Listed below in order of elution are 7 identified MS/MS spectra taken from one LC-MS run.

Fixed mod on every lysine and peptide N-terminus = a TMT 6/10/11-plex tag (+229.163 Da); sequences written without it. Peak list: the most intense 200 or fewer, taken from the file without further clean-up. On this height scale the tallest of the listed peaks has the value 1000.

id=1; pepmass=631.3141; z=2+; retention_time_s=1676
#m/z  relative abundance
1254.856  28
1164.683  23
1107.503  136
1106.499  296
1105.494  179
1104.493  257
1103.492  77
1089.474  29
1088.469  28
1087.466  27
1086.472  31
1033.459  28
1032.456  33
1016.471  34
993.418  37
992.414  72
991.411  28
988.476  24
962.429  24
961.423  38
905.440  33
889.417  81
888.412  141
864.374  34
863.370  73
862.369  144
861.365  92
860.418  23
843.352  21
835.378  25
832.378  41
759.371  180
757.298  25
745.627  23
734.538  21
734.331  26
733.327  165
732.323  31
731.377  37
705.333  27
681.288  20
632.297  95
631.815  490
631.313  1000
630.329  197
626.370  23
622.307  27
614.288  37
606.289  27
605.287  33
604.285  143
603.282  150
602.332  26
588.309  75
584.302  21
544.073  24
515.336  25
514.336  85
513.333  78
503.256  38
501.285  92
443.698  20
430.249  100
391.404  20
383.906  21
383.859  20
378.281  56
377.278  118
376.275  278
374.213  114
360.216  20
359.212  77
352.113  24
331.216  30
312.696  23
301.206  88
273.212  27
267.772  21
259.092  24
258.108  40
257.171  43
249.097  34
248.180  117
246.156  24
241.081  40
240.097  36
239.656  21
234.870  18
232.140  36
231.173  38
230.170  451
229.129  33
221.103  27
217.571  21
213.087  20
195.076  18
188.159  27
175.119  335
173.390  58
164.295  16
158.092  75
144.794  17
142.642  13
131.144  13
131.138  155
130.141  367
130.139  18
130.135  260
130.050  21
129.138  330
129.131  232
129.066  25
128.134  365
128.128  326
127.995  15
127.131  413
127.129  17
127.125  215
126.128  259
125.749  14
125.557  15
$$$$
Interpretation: AEAEEEQAR - 99%
Modified residues: only the fixed ones; Precursor error: -1.0 ppm
Peak annotations:
175.12: y1
246.16: y2
374.21: y3
503.26: y4
832.38: y7
961.42: y8
301.21: b1
430.25: b2
501.29: b3
759.37: b5
888.41: b6
1016.47: b7
158.09: y1-NH3
229.13: y2-NH3
614.29: y5-H2O
273.21: a1
731.38: a5
860.42: a6
988.48: a7
622.31: p-H2O 2+
631.31: p 2+
230.17: intact tag
126.13: tag reporter
127.13: tag reporter
127.13: tag reporter
127.13: tag reporter
128.13: tag reporter
128.13: tag reporter
129.13: tag reporter
129.14: tag reporter
130.14: tag reporter
130.14: tag reporter
130.14: tag reporter
131.14: tag reporter
131.14: tag reporter
231.17: intact tag isotope
631.82: p 2+ isotope
889.42: b6 isotope
962.43: y8 isotope

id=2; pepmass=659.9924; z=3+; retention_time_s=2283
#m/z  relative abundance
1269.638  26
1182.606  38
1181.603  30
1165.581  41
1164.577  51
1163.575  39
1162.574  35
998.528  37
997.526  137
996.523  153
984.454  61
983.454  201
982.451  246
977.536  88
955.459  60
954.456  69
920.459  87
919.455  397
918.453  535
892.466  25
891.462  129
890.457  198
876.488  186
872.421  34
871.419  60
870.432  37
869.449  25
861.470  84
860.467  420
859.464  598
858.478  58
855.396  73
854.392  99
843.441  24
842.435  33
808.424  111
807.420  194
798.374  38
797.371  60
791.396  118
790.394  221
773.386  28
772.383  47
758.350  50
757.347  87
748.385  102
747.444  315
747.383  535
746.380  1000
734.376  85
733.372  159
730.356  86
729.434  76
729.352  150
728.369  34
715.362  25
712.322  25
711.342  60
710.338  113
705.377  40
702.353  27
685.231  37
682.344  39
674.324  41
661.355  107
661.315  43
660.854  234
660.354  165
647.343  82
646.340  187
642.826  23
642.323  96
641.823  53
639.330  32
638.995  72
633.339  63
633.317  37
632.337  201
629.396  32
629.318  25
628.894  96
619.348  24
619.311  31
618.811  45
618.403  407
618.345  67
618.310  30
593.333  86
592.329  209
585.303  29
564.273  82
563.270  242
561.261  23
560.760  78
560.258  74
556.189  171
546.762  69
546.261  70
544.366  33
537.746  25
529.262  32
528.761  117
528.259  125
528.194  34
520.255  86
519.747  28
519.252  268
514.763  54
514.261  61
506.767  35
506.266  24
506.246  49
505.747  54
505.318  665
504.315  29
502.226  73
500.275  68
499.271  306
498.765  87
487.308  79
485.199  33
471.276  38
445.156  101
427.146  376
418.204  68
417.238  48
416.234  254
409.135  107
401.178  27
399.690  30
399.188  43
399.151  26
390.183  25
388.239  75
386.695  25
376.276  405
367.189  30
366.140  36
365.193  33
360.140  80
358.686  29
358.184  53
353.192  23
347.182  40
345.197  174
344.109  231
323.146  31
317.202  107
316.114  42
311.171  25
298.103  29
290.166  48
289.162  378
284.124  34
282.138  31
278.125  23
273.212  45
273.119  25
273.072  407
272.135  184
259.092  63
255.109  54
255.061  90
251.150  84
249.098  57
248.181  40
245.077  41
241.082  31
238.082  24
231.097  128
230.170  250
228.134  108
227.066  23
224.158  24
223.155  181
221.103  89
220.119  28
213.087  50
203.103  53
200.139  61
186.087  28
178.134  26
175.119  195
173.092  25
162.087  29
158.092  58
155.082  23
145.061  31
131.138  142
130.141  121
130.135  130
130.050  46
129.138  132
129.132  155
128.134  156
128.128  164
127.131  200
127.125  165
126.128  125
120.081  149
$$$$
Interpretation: DAM(+15.99)FSGQHINITENR - 99%
Modified residues: oxidation on M3; Precursor error: -1.2 ppm
Peak annotations:
175.12: y1
289.16: y2
418.20: y3
519.25: y4
632.34: y5
746.38: y6
859.46: y7
996.52: y8
498.77: y8 2+
1181.60: y10
345.20: b1
416.23: b2
563.27: b3
710.34: b4
797.37: b5
854.39: b6
982.45: b7
560.26: b8 2+
158.09: y1-NH3
272.14: y2-NH3
401.18: y3-NH3
502.23: y4-NH3
728.37: y6-H2O
729.35: y6-NH3
842.44: y7-NH3
1164.58: y10-NH3
499.27: b3-CH4SO
646.34: b4-CH4SO
733.37: b5-CH4SO
790.39: b6-CH4SO
918.45: b7-CH4SO
317.20: a1
388.24: a2
682.34: a4
954.46: a7
255.11: int(SGQ-H2O)
273.12: int(SGQ)
323.15: int(GQH)
365.19: int(HIN)
120.08: immonium F
230.17: intact tag
126.13: tag reporter
127.13: tag reporter
127.13: tag reporter
128.13: tag reporter
128.13: tag reporter
129.13: tag reporter
129.14: tag reporter
130.14: tag reporter
130.14: tag reporter
131.14: tag reporter
290.17: y2 isotope
417.24: b2 isotope
500.28: b3-CH4SO isotope
520.26: y4 isotope
560.76: b8 2+ isotope
561.26: b8 2+ 2nd isotope
564.27: b3 isotope
633.34: y5 isotope
647.34: b4-CH4SO isotope
711.34: b4 isotope
730.36: y6-NH3 isotope
734.38: b5-CH4SO isotope
747.38: y6 isotope
748.39: y6 2nd isotope
791.40: b6-CH4SO isotope
798.37: b5 isotope
843.44: y7-NH3 isotope
855.40: b6 isotope
860.47: y7 isotope
861.47: y7 2nd isotope
919.46: b7-CH4SO isotope
920.46: b7-CH4SO 2nd isotope
955.46: a7 isotope
983.45: b7 isotope
984.45: b7 2nd isotope
997.53: y8 isotope
998.53: y8 2nd isotope
1165.58: y10-NH3 isotope
1182.61: y10 isotope

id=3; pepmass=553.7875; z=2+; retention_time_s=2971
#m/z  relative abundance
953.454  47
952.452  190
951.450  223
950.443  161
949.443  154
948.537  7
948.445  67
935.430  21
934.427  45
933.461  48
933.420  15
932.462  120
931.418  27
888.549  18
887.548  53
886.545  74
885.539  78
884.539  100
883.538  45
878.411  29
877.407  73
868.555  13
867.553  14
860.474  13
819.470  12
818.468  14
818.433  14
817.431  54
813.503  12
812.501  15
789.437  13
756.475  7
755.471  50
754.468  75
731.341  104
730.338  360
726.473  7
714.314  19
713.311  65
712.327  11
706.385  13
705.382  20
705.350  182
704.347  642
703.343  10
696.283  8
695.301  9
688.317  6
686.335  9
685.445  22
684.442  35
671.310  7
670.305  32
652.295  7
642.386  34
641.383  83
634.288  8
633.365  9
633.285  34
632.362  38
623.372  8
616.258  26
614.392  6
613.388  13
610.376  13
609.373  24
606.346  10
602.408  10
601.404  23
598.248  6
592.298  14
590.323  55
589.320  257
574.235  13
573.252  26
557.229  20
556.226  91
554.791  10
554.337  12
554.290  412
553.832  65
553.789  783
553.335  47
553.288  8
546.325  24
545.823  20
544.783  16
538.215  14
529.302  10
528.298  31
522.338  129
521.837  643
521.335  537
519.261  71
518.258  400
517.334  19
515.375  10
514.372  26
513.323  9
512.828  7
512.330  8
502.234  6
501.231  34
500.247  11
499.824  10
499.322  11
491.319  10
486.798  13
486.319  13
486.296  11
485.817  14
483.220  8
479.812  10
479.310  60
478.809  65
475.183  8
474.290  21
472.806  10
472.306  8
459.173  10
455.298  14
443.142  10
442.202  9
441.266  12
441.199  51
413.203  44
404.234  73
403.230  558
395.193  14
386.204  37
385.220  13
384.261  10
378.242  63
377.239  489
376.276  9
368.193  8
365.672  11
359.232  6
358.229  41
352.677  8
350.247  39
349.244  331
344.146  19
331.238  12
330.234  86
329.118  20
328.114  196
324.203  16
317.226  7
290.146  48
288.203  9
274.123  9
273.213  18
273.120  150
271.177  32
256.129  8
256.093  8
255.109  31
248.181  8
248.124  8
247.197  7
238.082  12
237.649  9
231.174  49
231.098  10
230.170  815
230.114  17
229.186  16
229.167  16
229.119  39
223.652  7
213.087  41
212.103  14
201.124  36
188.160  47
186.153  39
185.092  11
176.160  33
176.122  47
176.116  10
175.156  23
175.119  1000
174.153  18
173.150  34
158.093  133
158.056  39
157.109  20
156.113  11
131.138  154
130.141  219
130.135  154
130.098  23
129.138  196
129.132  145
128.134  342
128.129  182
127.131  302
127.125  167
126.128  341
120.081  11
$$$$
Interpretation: FPDDLDR - 99%
Modified residues: only the fixed ones; Precursor error: -0.2 ppm
Peak annotations:
175.12: y1
290.15: y2
403.23: y3
518.26: y4
633.29: y5
730.34: y6
365.67: y6 2+
377.24: b1
474.29: b2
589.32: b3
704.35: b4
817.43: b5
932.46: b6
157.11: y1-H2O
158.09: y1-NH3
273.12: y2-NH3
385.22: y3-H2O
386.20: y3-NH3
500.25: y4-H2O
501.23: y4-NH3
616.26: y5-NH3
712.33: y6-H2O
713.31: y6-NH3
686.34: b4-H2O
349.24: a1
789.44: a5
544.78: p-H2O 2+
553.79: p 2+
185.09: int(PD-CO)
201.12: int(DL-CO)
213.09: int(PD)
229.12: int(DL)
328.11: int(PDD)
344.15: int(DDL)
441.20: int(PDDL)
459.17: int(DDLD)
556.23: int(PDDLD)
120.08: immonium F
230.17: intact tag
126.13: tag reporter
127.13: tag reporter
127.13: tag reporter
128.13: tag reporter
128.13: tag reporter
129.13: tag reporter
129.14: tag reporter
130.14: tag reporter
130.14: tag reporter
131.14: tag reporter
176.12: y1 isotope
231.17: intact tag isotope
274.12: y2-NH3 isotope
329.12: int(PDD) isotope
350.25: a1 isotope
378.24: b1 isotope
404.23: y3 isotope
442.20: int(PDDL) isotope
502.23: y4-NH3 isotope
519.26: y4 isotope
554.29: p 2+ isotope
554.79: p 2+ 2nd isotope
557.23: int(PDDLD) isotope
590.32: b3 isotope
634.29: y5 isotope
705.35: b4 isotope
714.31: y6-NH3 isotope
731.34: y6 isotope
818.43: b5 isotope
933.46: b6 isotope
Probable second peptide in the scan: QM(+15.99)SLLLR [z=2] - y2 288.20, y4 514.37, b3 592.30, y5 601.40, b4 705.38, b5 818.47

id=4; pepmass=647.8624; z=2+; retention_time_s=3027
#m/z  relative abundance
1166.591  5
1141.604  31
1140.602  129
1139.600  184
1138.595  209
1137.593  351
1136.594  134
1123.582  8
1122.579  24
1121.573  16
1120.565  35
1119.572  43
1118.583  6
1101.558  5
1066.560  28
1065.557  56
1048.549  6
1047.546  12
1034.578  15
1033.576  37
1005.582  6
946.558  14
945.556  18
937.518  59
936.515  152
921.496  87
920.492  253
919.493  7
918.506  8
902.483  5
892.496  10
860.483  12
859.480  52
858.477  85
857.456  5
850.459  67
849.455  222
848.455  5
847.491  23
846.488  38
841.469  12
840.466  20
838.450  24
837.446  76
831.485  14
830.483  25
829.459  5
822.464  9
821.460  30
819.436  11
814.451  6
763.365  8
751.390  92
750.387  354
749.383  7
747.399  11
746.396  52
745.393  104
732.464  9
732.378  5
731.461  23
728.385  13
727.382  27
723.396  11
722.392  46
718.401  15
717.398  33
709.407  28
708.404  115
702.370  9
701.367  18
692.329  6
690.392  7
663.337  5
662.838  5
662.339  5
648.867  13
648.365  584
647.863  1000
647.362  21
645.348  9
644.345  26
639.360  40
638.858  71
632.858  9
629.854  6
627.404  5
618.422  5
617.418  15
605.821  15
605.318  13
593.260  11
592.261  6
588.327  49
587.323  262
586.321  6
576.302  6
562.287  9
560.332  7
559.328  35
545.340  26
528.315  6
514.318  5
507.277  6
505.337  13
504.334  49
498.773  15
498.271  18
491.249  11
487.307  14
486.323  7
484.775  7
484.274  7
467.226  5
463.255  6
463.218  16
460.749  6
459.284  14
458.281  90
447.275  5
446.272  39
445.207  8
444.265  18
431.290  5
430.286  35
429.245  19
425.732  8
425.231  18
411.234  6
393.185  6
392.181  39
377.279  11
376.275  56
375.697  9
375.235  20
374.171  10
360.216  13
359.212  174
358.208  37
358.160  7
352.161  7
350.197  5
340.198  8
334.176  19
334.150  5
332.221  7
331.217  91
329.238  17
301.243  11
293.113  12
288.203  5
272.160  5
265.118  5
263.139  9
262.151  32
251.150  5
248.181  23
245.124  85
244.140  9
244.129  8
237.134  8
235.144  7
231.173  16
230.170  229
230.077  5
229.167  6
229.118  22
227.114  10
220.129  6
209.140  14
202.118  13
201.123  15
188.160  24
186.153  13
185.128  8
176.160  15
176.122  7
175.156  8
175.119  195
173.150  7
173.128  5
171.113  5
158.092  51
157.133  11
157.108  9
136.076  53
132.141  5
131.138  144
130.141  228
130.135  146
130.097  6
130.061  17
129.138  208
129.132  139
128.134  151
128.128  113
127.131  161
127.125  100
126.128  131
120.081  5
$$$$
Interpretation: EVEYVALSR - 99%
Modified residues: only the fixed ones; Precursor error: -2.2 ppm
Peak annotations:
175.12: y1
262.15: y2
375.24: y3
446.27: y4
545.34: y5
708.40: y6
837.45: y7
936.52: y8
359.21: b1
458.28: b2
587.32: b3
750.39: b4
849.46: b5
920.49: b6
1033.58: b7
157.11: y1-H2O
158.09: y1-NH3
244.14: y2-H2O
245.12: y2-NH3
358.21: y3-NH3
429.25: y4-NH3
528.32: y5-NH3
690.39: y6-H2O
819.44: y7-H2O
918.51: y8-H2O
919.49: y8-NH3
732.38: b4-H2O
902.48: b6-H2O
331.22: a1
430.29: a2
559.33: a3
722.39: a4
821.46: a5
892.50: a6
1005.58: a7
638.86: p-H2O 2+
647.86: p 2+
157.13: int(AL-CO)
171.11: int(VA)
173.13: int(LS-CO)
185.13: int(AL)
201.12: int(LS)
229.12: int(VE)
235.14: int(YV-CO)
263.14: int(YV)
265.12: int(EY-CO)
272.16: int(ALS)
293.11: int(EY)
334.18: int(YVA)
374.17: int(VEY-H2O)
392.18: int(VEY)
463.22: int(EYVA)
491.25: int(VEYV)
136.08: immonium Y
230.17: intact tag
126.13: tag reporter
127.13: tag reporter
127.13: tag reporter
128.13: tag reporter
128.13: tag reporter
129.13: tag reporter
129.14: tag reporter
130.14: tag reporter
130.14: tag reporter
131.14: tag reporter
132.14: tag reporter isotope
176.12: y1 isotope
231.17: intact tag isotope
332.22: a1 isotope
360.22: b1 isotope
393.19: int(VEY) isotope
431.29: a2 isotope
447.28: y4 isotope
459.28: b2 isotope
560.33: a3 isotope
588.33: b3 isotope
639.36: p-H2O 2+ isotope
648.37: p 2+ isotope
648.87: p 2+ 2nd isotope
709.41: y6 isotope
723.40: a4 isotope
751.39: b4 isotope
822.46: a5 isotope
838.45: y7 isotope
850.46: b5 isotope
921.50: b6 isotope
937.52: y8 isotope
1034.58: b7 isotope
Probable second peptide in the scan: VEEGTLHVDNIQK [z=3] - y1 376.28, y2 504.33, y3 617.42, b4 644.35, y4 731.46, b5 745.39, y5 846.49, b6 858.48, y6 945.56

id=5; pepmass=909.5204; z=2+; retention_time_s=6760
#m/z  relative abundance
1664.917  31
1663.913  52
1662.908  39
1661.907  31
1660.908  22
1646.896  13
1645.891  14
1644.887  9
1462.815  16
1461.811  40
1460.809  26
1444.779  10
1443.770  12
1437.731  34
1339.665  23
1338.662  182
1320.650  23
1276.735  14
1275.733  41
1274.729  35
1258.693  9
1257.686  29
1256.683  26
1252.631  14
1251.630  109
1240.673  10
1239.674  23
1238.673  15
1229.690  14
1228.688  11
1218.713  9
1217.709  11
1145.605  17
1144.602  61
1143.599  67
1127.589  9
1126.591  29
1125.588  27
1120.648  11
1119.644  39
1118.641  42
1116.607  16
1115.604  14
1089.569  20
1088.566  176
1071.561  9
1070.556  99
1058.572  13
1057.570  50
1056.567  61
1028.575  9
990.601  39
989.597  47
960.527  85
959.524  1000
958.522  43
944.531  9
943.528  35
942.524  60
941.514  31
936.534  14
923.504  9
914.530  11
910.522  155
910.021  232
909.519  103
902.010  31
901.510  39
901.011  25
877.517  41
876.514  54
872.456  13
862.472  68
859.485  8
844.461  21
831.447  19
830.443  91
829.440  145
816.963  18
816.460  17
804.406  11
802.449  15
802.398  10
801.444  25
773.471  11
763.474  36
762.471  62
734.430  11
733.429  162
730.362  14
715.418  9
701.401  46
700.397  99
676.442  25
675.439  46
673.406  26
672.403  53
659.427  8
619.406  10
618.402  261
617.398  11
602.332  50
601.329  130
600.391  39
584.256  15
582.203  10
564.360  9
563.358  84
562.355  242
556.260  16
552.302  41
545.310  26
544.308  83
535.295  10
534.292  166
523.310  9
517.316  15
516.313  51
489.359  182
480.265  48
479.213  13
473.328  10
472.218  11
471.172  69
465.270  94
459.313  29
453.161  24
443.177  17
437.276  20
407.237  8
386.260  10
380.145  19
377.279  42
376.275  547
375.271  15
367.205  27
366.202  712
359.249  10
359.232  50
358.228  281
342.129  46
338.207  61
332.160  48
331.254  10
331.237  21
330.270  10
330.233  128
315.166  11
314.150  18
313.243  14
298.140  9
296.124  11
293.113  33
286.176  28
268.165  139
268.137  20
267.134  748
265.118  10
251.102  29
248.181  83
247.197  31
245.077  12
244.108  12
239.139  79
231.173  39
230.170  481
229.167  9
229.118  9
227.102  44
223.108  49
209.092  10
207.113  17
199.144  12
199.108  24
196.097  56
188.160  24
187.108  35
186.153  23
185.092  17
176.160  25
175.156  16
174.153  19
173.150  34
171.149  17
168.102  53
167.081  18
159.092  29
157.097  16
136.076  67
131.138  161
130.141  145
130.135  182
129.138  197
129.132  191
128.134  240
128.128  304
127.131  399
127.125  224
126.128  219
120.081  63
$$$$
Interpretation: QWGVELNSIWK - 99%
Modified residues: only the fixed ones; Precursor error: +1.2 ppm
Peak annotations:
376.28: y1
562.36: y2
675.44: y3
762.47: y4
876.51: y5
989.60: y6
1118.64: y7
1217.71: y8
1274.73: y9
1460.81: y10
358.23: b1
544.31: b2
601.33: b3
700.40: b4
829.44: b5
942.52: b6
1056.57: b7
1143.60: b8
1256.68: b9
359.25: y1-NH3
859.49: y5-NH3
1443.77: y10-NH3
1125.59: b8-H2O
1238.67: b9-H2O
330.23: a1
516.31: a2
672.40: a4
801.44: a5
914.53: a6
1028.58: a7
1115.60: a8
1228.69: a9
901.01: p-NH3 2+
909.52: p 2+
315.17: int(LNS)
472.22: int(WGVE)
159.09: immonium W
230.17: intact tag
126.13: tag reporter
127.13: tag reporter
127.13: tag reporter
128.13: tag reporter
128.13: tag reporter
129.13: tag reporter
129.14: tag reporter
130.14: tag reporter
130.14: tag reporter
131.14: tag reporter
231.17: intact tag isotope
331.24: a1 isotope
359.23: b1 isotope
377.28: y1 isotope
517.32: a2 isotope
545.31: b2 isotope
563.36: y2 isotope
564.36: y2 2nd isotope
602.33: b3 isotope
673.41: a4 isotope
676.44: y3 isotope
701.40: b4 isotope
763.47: y4 isotope
802.45: a5 isotope
830.44: b5 isotope
831.45: b5 2nd isotope
877.52: y5 isotope
901.51: p-NH3 2+ isotope
902.01: p-NH3 2+ 2nd isotope
943.53: b6 isotope
944.53: b6 2nd isotope
990.60: y6 isotope
1057.57: b7 isotope
1058.57: b7 2nd isotope
1116.61: a8 isotope
1119.64: y7 isotope
1120.65: y7 2nd isotope
1126.59: b8-H2O isotope
1127.59: b8-H2O 2nd isotope
1144.60: b8 isotope
1145.61: b8 2nd isotope
1218.71: y8 isotope
1229.69: a9 isotope
1257.69: b9 isotope
1258.69: b9 2nd isotope
1275.73: y9 isotope
1276.74: y9 2nd isotope
1444.78: y10-NH3 isotope
1461.81: y10 isotope
1462.82: y10 2nd isotope

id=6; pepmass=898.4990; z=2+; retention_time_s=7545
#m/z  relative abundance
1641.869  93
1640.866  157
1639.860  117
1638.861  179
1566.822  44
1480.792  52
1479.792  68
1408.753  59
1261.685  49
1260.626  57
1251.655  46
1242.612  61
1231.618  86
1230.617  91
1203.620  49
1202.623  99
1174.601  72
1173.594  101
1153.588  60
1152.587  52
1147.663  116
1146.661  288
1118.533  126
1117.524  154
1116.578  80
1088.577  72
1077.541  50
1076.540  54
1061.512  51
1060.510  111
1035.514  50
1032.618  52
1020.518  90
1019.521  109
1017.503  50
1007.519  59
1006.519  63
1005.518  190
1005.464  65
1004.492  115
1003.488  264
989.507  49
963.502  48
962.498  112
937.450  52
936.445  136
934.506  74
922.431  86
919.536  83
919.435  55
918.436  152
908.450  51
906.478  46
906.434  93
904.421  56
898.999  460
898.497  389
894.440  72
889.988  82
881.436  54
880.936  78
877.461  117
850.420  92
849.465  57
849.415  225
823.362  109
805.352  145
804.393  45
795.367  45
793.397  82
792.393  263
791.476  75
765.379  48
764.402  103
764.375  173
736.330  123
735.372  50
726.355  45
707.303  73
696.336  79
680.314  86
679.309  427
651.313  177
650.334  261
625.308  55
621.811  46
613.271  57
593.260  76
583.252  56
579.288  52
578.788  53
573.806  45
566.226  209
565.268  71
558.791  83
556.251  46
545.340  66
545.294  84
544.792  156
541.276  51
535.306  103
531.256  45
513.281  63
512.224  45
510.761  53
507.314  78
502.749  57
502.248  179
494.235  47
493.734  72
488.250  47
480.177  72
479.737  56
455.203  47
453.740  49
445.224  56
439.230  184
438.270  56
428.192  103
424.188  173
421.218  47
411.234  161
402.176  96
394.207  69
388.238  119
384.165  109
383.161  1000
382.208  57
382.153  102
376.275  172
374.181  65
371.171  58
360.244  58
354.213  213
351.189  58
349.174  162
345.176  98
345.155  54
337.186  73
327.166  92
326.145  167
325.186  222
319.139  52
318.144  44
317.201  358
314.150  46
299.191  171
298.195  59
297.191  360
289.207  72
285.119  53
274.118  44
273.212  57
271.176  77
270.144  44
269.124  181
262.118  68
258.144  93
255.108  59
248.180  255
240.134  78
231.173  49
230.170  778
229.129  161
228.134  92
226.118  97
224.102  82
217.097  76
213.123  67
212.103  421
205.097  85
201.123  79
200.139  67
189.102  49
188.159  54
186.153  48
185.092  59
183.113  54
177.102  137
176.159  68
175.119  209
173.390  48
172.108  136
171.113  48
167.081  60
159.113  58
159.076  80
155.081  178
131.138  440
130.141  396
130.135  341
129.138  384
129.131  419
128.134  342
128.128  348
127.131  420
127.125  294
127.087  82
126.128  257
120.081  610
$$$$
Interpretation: SAFDNLQFVSGILR - 99%
Modified residues: only the fixed ones; Precursor error: +0.2 ppm
Peak annotations:
175.12: y1
545.34: y5
791.48: y7
919.54: y8
1032.62: y9
1146.66: y10
1261.69: y11
1408.75: y12
1479.79: y13
317.20: b1
388.24: b2
535.31: b3
650.33: b4
764.38: b5
877.46: b6
1005.52: b7
1152.59: b8
1251.66: b9
271.18: y2-NH3
289.21: a1
360.24: a2
507.31: a3
849.47: a6
889.99: p-NH3 2+
898.50: p 2+
120.08: immonium F
230.17: intact tag
126.13: tag reporter
127.13: tag reporter
127.13: tag reporter
128.13: tag reporter
128.13: tag reporter
129.13: tag reporter
129.14: tag reporter
130.14: tag reporter
130.14: tag reporter
131.14: tag reporter
231.17: intact tag isotope
765.38: b5 isotope
899.00: p 2+ isotope
1006.52: b7 isotope
1007.52: b7 2nd isotope
1147.66: y10 isotope
1153.59: b8 isotope
1480.79: y13 isotope

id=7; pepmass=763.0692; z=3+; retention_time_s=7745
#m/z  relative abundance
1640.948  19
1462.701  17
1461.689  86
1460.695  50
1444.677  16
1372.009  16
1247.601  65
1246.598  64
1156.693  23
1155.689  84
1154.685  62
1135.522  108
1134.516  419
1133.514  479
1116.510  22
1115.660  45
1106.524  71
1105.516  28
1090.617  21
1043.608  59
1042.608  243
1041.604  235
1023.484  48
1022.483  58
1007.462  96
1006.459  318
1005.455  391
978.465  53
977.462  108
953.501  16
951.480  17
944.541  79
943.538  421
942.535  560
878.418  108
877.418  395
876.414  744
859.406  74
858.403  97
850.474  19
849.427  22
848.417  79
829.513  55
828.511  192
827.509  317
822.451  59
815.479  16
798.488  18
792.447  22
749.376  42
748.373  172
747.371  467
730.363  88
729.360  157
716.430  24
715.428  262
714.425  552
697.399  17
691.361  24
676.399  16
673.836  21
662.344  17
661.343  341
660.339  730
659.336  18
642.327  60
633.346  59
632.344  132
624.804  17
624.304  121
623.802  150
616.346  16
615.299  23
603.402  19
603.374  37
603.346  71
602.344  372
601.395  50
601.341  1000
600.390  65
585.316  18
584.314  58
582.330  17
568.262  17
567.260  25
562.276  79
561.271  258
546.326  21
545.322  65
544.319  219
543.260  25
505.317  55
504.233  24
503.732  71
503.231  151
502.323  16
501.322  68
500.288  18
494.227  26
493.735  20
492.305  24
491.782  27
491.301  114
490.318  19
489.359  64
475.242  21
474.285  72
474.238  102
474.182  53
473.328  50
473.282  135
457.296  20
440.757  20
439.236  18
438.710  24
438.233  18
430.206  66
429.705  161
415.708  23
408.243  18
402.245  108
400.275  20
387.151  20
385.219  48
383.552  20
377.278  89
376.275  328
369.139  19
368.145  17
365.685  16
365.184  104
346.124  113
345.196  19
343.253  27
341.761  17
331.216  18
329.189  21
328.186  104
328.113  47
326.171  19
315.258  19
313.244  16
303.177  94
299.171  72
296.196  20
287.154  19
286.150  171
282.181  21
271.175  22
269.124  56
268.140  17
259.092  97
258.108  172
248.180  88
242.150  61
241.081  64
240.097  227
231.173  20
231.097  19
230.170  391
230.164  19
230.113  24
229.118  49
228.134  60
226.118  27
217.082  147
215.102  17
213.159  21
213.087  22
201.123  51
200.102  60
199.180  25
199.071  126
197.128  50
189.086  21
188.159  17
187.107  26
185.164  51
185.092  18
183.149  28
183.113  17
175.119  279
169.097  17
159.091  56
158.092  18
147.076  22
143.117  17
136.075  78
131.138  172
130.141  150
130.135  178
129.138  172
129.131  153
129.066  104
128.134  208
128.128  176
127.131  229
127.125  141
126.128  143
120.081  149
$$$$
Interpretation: DESVSEEQLVDLIGAAVQR - 99%
Modified residues: only the fixed ones; Precursor error: -2.1 ppm
Peak annotations:
175.12: y1
303.18: y2
402.25: y3
473.28: y4
544.32: y5
601.34: y6
714.43: y7
827.51: y8
942.54: y9
1041.60: y10
1154.69: y11
345.20: b1
474.24: b2
561.27: b3
660.34: b4
747.37: b5
876.41: b6
1005.46: b7
1133.51: b8
1246.60: b9
1460.70: b11
158.09: y1-NH3
286.15: y2-NH3
385.22: y3-NH3
584.31: y6-NH3
697.40: y7-NH3
543.26: b3-H2O
642.33: b4-H2O
729.36: b5-H2O
858.40: b6-H2O
632.34: a4
848.42: a6
977.46: a7
1105.52: a8
129.07: int(GA)
169.10: int(SV-H2O)
185.16: int(LV-CO)
187.11: int(SV)
189.09: int(ES-CO)
199.07: int(ES-H2O)
200.10: int(GAA)
201.12: int(DL-CO)
213.16: int(LV)
215.10: int(VD)
217.08: int(ES)
228.13: int(VQ)
229.12: int(DL)
230.11: int(EQ-CO)
231.10: int(EE-CO)
240.10: int(EQ-H2O)
241.08: int(EE-H2O)
242.15: int(QL)
258.11: int(EQ)
259.09: int(EE)
299.17: int(AVQ)
328.11: int(SEE-H2O)
328.19: int(LVD)
346.12: int(SEE)
369.14: int(EEQ-H2O)
387.15: int(EEQ)
474.18: int(SEEQ)
230.17: intact tag
126.13: tag reporter
127.13: tag reporter
127.13: tag reporter
128.13: tag reporter
128.13: tag reporter
129.13: tag reporter
129.14: tag reporter
130.14: tag reporter
130.14: tag reporter
131.14: tag reporter
231.17: intact tag isotope
287.15: y2-NH3 isotope
329.19: int(LVD) isotope
475.24: b2 isotope
545.32: y5 isotope
546.33: y5 2nd isotope
562.28: b3 isotope
585.32: y6-NH3 isotope
602.34: y6 isotope
603.35: y6 2nd isotope
633.35: a4 isotope
661.34: b4 isotope
662.34: b4 2nd isotope
715.43: y7 isotope
716.43: y7 2nd isotope
730.36: b5-H2O isotope
748.37: b5 isotope
749.38: b5 2nd isotope
828.51: y8 isotope
829.51: y8 2nd isotope
849.43: a6 isotope
859.41: b6-H2O isotope
877.42: b6 isotope
878.42: b6 2nd isotope
943.54: y9 isotope
944.54: y9 2nd isotope
978.47: a7 isotope
1006.46: b7 isotope
1007.46: b7 2nd isotope
1042.61: y10 isotope
1043.61: y10 2nd isotope
1134.52: b8 isotope
1135.52: b8 2nd isotope
1155.69: y11 isotope
1156.69: y11 2nd isotope
1247.60: b9 isotope
1461.69: b11 isotope
1462.70: b11 2nd isotope

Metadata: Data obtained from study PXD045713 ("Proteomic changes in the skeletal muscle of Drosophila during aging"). The sample material stems from Drosophila melanogaster. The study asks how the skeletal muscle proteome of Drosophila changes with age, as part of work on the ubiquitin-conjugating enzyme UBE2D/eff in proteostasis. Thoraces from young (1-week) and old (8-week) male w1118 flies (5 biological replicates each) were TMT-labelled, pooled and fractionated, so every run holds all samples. Experimental condition: run type: fraction series; strain: w1118; material: thorax (skeletal muscle), male; mixed conditions: age 1 week and 8 weeks; fraction: 8. The proteins were cleaved with trypsin. Spectra were recorded on Orbitrap Fusion using HCD fragmentation.